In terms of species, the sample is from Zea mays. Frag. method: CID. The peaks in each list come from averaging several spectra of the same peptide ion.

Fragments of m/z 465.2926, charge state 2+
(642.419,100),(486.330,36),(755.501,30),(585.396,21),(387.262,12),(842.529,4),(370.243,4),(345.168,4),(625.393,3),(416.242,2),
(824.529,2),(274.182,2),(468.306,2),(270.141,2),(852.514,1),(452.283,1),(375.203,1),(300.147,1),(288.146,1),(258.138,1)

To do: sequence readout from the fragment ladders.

The neutral mass of the precursor (m/z 465.2926, 2+) is 928.571 Da.

y series, read from the C-terminus, beginning at water plus a proton (19.018):
y2 274.182: +255.164 = a gap consistent with R + V
y3 387.262: +113.080 = L/I
y4 486.330: +99.068 = V
y5 585.396: +99.066 = V
y6 642.419: +57.023 = G
y7 755.501: +113.082 = L/I
y8 842.529: +87.028 = S
End of the y ladder to MH+: 87.05 = S

Reading from the N-terminal end, the b series starts at a proton (1.007):
b ion 288.146: +287.139 = a gap consistent with M + R, or T + W
b ion 345.168: +57.022 = G

What the steps support is SSLGVVL<255.164>; they leave the rest open. Any L could be I.

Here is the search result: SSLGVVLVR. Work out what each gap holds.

VR accounts for the 255.164 gap (calc. 255.170).
Peptide mass: 928.571 Da (calculated).

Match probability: 0.99
Peak annotations: y(2) at 274.182, y(3) at 387.262, y(4) at 486.330, y(5) at 585.396, y(6) at 642.419, y(7) at 755.501, y(8) at 842.529, b(3) at 288.146, b(4) at 345.168, y(3)-NH3 at 370.243, y(6)-NH3 at 625.393, y(8)-H2O at 824.529, b(3)-H2O at 270.141, int(SLG) at 258.138